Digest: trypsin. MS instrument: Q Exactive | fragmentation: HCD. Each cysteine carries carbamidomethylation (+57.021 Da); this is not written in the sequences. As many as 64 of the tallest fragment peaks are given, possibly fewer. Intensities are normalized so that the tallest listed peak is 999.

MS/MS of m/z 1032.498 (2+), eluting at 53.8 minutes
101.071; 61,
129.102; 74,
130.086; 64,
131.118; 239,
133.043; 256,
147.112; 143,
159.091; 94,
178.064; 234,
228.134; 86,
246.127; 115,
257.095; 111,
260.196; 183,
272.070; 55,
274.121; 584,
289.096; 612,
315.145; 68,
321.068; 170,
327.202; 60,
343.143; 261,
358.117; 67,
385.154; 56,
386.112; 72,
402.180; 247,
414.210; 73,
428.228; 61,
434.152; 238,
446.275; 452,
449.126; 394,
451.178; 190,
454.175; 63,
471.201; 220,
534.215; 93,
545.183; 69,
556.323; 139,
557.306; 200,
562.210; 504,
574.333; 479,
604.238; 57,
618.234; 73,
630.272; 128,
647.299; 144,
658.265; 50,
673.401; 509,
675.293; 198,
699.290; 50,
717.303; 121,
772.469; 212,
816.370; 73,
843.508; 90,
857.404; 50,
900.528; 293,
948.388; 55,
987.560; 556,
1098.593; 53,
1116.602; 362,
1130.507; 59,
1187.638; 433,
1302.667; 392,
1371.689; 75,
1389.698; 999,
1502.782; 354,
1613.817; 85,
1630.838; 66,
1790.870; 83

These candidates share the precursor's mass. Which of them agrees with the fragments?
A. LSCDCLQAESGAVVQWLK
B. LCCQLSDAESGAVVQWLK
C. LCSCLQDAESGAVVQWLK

Chosen: B (LCCQLSDAESGAVVQWLK). Matches among the b and y ions: 12 for A, 21 for B and 15 for C.

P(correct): 99%
Marked peaks: 101.071 (Imm-Q), 129.102 (y1-18), 130.086 (y1-17), 133.043 (Imm-C(cam)), 147.112 (y1), 159.091 (Imm-W), 228.134 (int VQ), 246.127 (a2), 260.196 (y2), 274.121 (b2), 289.096 (int CQ), 315.145 (int QW), 321.068 (int CC), 327.202 (int VVQ), 402.180 (int CQL), 414.210 (int VQW), 428.228 (int QWL), 434.152 (b3), 446.275 (y3), 449.126 (int CCQ), 534.215 (a4), 545.183 (b4-17), 556.323 (y4-18), 557.306 (y4-17), 562.210 (b4), 574.333 (y4), 647.299 (a5), 658.265 (b5-17), 673.401 (y5), 675.293 (b5), 772.469 (y6), 843.508 (y7), 900.528 (y8), 948.388 (b8), 987.560 (y9), 1098.593 (y10-18), 1116.602 (y10), 1187.638 (y11), 1302.667 (y12), 1371.689 (y13-18), 1389.698 (y13), 1502.782 (y14), 1613.817 (y15-17), 1630.838 (y15), 1790.870 (y16)